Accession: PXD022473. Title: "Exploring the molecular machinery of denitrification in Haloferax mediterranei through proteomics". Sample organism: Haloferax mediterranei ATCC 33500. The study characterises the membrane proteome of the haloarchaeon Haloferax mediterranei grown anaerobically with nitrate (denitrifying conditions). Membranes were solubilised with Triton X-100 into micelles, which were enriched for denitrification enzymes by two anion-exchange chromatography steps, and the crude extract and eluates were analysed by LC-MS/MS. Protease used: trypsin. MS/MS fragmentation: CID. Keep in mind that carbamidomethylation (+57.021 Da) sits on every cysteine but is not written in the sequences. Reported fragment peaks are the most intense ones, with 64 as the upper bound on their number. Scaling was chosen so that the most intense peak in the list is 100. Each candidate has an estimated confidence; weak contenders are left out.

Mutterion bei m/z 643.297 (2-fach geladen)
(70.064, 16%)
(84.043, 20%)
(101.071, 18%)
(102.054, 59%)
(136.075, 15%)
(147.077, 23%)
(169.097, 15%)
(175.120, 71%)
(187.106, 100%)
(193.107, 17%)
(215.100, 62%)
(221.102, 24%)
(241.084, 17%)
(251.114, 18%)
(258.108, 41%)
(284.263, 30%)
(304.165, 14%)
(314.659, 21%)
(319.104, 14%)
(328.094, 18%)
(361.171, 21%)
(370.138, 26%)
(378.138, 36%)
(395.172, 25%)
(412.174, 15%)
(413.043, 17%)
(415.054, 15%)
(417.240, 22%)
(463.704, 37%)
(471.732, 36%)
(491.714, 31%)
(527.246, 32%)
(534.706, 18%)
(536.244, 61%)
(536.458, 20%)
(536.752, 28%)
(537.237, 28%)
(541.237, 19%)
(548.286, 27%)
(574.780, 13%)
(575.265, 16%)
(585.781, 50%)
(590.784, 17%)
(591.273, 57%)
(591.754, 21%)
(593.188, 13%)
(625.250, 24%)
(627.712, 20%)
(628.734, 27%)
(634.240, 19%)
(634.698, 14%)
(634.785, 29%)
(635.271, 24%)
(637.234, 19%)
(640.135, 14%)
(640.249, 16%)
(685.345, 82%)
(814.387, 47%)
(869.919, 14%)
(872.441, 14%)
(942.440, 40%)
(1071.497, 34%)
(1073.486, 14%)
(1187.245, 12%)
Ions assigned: [(175.12, "y1"), (304.17, "y2"), (417.24, "y3"), (548.29, "y4"), (685.35, "y5"), (814.39, "y6"), (942.44, "y7"), (471.73, "y7 2+"), (1071.50, "y8"), (536.24, "y8 2+"), (585.78, "y9 2+"), (215.10, "b2"), (491.71, "b8 2+"), (527.25, "y8-H2O 2+"), (187.11, "a2"), (634.79, "precursor-NH3 2+"), (258.11, "EQ internal"), (84.04, "imm(E-H2O)"), (101.07, "imm(Q)"), (102.05, "imm(E)")]
Ranking:
1) DVEQEHMLER 99%
Modified residues: none; Elemental formula: C52H84N16O20S; Share of listed intensity explained: 49%; From protein: Small ribosomal subunit protein eS24 (rps24E, I3R620); Position in protein: 79-88; Protein's organism: Haloferax mediterranei; Observed mass: 1284.579 Da